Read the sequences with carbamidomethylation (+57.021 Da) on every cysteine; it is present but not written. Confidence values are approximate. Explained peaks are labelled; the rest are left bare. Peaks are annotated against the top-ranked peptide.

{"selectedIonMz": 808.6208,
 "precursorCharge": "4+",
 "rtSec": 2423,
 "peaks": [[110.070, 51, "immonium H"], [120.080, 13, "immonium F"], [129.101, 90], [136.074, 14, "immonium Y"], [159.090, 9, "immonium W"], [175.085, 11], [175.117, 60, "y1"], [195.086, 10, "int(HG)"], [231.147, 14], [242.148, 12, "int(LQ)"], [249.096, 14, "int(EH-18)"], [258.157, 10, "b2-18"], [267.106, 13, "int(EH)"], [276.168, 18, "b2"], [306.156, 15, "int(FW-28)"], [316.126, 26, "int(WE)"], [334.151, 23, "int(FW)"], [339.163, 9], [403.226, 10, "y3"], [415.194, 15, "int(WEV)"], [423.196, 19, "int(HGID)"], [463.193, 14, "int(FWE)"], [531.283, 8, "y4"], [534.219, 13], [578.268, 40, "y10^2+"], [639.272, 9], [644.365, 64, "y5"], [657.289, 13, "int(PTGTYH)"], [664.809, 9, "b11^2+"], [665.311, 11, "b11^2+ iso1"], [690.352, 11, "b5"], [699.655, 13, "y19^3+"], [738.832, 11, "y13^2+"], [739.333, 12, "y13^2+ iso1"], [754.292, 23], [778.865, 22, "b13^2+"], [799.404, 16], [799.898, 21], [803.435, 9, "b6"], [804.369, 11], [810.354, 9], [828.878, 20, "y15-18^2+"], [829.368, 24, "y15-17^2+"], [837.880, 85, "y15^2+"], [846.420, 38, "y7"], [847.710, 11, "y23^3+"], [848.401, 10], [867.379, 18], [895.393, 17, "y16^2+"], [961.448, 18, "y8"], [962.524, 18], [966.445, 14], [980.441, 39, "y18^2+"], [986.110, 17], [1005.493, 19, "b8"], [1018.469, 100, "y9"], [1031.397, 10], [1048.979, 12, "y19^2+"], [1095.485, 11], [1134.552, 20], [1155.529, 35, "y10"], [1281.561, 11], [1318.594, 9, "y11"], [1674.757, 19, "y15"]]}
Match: KFWEVISDEHGIDPTGTYHGDSDLQLDR picked at isotope +1 [90%]
PTMs: none | Formula: C142H208N38O49 | Calculated monoisotopic mass: 3229.4952 Da

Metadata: This one is from Homo sapiens. The method of fragmentation was HCD.